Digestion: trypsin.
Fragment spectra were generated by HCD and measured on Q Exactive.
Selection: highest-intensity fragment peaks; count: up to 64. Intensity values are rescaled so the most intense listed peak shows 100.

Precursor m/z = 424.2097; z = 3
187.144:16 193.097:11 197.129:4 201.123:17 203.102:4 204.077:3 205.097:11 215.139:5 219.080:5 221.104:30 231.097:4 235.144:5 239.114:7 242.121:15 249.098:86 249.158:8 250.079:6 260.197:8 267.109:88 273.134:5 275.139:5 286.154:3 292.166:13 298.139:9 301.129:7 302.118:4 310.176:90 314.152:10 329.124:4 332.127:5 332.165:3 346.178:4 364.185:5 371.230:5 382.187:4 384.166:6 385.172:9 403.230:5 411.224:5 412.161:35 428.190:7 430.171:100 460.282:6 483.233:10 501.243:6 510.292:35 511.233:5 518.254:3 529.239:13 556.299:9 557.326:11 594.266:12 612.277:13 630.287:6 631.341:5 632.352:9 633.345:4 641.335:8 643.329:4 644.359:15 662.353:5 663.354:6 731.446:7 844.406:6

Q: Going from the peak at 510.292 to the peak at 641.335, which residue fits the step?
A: The gap amounts to 131.043; the matching residue is methionine (M) at residue mass 131.040.

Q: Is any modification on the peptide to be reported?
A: None.

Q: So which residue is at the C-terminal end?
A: Lysine (K).

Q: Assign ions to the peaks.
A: 201.123 -> internal VT; 219.080 -> internal MS; 239.114 -> a2; 249.098 -> b2-H2O; 267.109 -> b2; 273.134 -> internal HY-CO; 292.166 -> y2-H2O; 301.129 -> internal HY; 310.176 -> y2; 314.152 -> internal VTM-H2O; 332.165 -> internal VTM; 346.178 -> internal YVT-H2O; 364.185 -> internal YVT; 412.161 -> b3-H2O; 430.171 -> b3; 501.243 -> a4; 510.292 -> y4; 511.233 -> b4-H2O; 529.239 -> b4; 612.277 -> b5-H2O; 630.287 -> b5; 641.335 -> y5

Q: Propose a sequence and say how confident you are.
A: EHYVTMSIYK
Est. probability: 99%